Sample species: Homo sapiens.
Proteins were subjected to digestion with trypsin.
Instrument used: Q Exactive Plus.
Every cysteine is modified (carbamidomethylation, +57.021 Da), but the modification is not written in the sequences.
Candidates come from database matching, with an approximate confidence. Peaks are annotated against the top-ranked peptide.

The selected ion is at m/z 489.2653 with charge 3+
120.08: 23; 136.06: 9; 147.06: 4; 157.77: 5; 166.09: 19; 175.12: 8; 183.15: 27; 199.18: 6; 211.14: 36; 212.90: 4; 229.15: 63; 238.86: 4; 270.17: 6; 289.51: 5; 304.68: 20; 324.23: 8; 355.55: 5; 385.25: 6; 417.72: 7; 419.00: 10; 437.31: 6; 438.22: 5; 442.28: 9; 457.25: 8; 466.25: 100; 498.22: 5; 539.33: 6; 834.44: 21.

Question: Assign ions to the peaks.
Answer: 175.12 y1, 385.25 y3, 442.28 y4, 539.33 y5, 270.17 y5++, 211.14 b2, 324.23 b3, 437.31 b4, 304.68 y6-H3PO4++, 834.44 y8-H3PO4, 417.72 y8-H3PO4++, 466.25 y9-H3PO4++, 183.15 a2

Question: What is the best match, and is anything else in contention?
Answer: LPLLPPES[+79.9663]PGPLR, probability 99%